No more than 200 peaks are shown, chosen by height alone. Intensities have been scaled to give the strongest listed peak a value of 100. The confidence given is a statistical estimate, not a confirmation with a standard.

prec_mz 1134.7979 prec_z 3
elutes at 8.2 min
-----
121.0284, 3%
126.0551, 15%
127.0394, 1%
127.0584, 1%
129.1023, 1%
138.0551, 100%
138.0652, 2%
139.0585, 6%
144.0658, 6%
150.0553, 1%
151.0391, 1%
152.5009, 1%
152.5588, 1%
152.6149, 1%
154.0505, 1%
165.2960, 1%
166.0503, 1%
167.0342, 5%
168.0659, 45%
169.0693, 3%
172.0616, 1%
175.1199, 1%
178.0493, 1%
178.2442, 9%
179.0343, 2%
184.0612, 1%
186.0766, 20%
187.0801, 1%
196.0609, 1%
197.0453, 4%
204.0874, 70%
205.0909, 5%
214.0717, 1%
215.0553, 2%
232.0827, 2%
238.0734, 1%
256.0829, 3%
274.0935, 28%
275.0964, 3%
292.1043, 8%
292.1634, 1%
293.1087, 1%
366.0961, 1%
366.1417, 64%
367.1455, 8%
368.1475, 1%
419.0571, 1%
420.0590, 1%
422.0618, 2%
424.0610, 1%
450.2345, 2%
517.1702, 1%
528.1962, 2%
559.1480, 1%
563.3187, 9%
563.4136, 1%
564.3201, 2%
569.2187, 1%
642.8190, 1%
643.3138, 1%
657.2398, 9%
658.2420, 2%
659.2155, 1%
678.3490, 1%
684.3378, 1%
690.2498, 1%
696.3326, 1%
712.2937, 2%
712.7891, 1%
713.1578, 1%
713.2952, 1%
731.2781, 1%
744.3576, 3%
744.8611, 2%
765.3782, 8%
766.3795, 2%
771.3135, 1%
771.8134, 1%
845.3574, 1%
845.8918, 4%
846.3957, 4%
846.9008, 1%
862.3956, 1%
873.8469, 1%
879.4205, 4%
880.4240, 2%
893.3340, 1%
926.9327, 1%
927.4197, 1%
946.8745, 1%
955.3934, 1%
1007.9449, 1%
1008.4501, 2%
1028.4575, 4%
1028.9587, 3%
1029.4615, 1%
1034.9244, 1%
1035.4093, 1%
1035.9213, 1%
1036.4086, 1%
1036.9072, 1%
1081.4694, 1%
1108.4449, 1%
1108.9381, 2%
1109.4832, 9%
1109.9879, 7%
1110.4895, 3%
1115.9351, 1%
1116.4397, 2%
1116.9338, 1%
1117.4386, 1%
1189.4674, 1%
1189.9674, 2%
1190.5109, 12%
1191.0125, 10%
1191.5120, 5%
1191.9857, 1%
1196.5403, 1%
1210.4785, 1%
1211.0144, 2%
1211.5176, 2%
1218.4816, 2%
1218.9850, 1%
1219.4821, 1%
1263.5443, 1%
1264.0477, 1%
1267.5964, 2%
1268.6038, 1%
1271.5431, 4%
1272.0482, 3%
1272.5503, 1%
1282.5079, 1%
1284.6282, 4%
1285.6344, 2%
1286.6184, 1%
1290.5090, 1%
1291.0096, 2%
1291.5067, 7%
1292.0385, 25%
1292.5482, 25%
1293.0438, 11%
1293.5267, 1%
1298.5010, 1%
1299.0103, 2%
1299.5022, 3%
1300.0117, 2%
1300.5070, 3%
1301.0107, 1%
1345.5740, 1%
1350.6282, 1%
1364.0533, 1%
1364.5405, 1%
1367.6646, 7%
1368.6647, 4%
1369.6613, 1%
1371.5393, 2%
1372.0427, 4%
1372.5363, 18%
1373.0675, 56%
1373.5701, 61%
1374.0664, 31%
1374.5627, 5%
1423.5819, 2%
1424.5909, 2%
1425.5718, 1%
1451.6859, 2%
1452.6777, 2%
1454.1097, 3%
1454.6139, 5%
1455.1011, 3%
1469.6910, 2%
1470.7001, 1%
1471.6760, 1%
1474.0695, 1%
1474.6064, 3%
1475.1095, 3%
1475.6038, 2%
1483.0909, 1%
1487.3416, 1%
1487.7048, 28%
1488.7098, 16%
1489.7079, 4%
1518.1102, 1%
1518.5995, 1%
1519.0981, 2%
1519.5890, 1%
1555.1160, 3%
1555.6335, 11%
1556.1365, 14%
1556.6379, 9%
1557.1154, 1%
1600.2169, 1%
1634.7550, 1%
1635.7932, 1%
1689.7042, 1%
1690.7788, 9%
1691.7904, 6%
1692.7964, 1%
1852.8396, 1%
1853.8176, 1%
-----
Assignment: YKN[+2116.7564]NSDISSTR picked at isotope +1 (fairly confident, 90%)
Modifications: an N-glycan of composition HexNAc5Hex5NeuAc1 on N3; Molecular formula: C133H217N23O79; Calculated monoisotopic mass: 3400.3670 Da; Backbone bonds with an ion: 4 of 10; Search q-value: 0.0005; Protein's organism: Homo sapiens
What each peak is: {"450.2345": "y4", "563.3187": "y5", "765.3782": "y7", "879.4205": "y8", "138.0551": "ox HexNAc fragment", "144.0658": "ox HexNAc fragment", "168.0659": "ox HexNAc-2H2O", "186.0766": "ox HexNAc-H2O", "204.0874": "ox HexNAc", "274.0935": "ox NeuAc-H2O", "292.1043": "ox NeuAc", "366.1417": "ox HexHexNAc", "528.1962": "ox Hex2HexNAc", "657.2398": "ox HexHexNAcNeuAc", "744.3576": "Y1 2+", "845.8918": "Y2 2+", "926.9327": "Y3 2+", "1007.9449": "Y4 2+", "1284.6282": "Y0", "1487.7048": "Y1", "1690.7788": "Y2", "1852.8396": "Y3", "139.0585": "ox HexNAc fragment isotope", "169.0693": "ox HexNAc-2H2O isotope", "187.0801": "ox HexNAc-H2O isotope", "205.0909": "ox HexNAc isotope", "275.0964": "ox NeuAc-H2O isotope", "293.1087": "ox NeuAc isotope", "367.1455": "ox HexHexNAc isotope", "368.1475": "ox HexHexNAc 2nd isotope", "564.3201": "y5 isotope", "658.2420": "ox HexHexNAcNeuAc isotope", "744.8611": "Y1 2+ isotope", "766.3795": "y7 isotope", "846.3957": "Y2 2+ isotope", "846.9008": "Y2 2+ 2nd isotope", "880.4240": "y8 isotope", "1008.4501": "Y4 2+ isotope", "1285.6344": "Y0 isotope", "1488.7098": "Y1 isotope", "1489.7079": "Y1 2nd isotope", "1691.7904": "Y2 isotope", "1692.7964": "Y2 2nd isotope"}

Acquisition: The sample was obtained from Homo sapiens. Experimental condition: material: blood plasma, purified IgG; clinical group: benign prostatic hyperplasia; extract: HILIC N-glycopeptide enrichment. Protein cleavage by trypsin. Setup: Orbitrap Fusion Lumos, HCD.